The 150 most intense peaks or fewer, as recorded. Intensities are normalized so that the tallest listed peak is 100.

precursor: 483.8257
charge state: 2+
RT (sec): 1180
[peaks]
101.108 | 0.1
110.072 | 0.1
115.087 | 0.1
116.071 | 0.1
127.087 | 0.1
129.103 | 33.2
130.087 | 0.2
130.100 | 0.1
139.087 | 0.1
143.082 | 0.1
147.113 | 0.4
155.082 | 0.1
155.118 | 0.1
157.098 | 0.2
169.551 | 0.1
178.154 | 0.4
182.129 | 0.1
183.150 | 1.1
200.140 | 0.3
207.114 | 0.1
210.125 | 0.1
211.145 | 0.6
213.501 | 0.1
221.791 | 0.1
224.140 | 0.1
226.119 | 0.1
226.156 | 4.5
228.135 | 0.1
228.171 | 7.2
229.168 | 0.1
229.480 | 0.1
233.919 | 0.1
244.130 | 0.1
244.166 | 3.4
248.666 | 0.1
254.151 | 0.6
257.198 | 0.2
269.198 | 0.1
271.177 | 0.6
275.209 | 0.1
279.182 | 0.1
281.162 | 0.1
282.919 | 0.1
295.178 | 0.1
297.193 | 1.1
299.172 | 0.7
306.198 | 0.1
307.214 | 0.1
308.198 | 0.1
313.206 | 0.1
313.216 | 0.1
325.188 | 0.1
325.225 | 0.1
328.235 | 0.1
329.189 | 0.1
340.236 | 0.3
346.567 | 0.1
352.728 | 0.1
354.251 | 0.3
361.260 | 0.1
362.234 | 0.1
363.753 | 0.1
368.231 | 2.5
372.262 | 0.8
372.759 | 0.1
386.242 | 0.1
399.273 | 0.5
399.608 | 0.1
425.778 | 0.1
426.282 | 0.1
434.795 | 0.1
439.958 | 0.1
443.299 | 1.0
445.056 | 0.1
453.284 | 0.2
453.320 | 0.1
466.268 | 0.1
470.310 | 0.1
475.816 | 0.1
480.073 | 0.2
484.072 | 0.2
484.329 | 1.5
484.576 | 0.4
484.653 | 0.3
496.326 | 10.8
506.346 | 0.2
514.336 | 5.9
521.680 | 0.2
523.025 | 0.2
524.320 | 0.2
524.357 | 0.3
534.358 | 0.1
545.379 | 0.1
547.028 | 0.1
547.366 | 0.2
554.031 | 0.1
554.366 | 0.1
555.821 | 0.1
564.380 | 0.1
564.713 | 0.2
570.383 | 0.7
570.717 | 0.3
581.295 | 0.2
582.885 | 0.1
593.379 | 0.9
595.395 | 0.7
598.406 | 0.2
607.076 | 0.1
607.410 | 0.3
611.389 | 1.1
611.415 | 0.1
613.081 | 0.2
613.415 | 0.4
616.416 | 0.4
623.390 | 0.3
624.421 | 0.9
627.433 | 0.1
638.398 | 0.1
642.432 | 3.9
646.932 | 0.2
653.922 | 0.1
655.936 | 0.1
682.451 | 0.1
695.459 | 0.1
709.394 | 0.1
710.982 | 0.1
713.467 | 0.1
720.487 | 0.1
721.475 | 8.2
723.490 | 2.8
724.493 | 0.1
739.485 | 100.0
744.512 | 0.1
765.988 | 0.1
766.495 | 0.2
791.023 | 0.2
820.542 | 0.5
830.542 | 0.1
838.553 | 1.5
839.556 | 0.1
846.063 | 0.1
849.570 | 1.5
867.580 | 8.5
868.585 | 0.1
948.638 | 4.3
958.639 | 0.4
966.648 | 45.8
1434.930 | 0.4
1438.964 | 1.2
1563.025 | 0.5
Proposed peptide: VKPKAAKPK
Match probability: 65%
Next best: VKPKKAAPK - 30%
The evidence is split between these peptides.
Labelled peaks for the first candidate: 101.108 (imm(K)) | 115.087 (internal AA-CO) | 129.103 (y1-H2O) | 130.087 (y1-NH3) | 143.082 (internal AA) | 147.113 (y1) | 200.140 (internal KA) | 211.145 (b2-NH3) | 226.156 (y2-H2O) | 228.171 (b2) | 244.166 (y2) | 271.177 (internal KAA) | 297.193 (internal PKA) | 307.214 (b3-H2O) | 308.198 (b3-NH3) | 313.206 (y6-NH3²⁺) | 325.225 (b3) | 354.251 (y3-H2O) | 368.231 (internal PKAA) | 372.262 (y3) | 399.273 (internal KAAK) | 425.778 (y8-NH3²⁺) | 426.282 (y8-NH3²⁺+i) | 443.299 (y4) | 453.320 (b4) | 496.326 (internal PKAAK) | 506.346 (b5-H2O) | 514.336 (y5) | 524.357 (b5) | 593.379 (internal PKAAKP) | 595.395 (b6) | 642.432 (y6) | 723.490 (b7) | 724.493 (b7+i) | 739.485 (y7) | 820.542 (b8) | 867.580 (y8) | 868.585 (y8+i) | 966.648 (precursor)

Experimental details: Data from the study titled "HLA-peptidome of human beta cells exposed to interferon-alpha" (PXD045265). The sample is from Homo sapiens. No protease was used to prepare these peptides. Instrument | Q Exactive HF.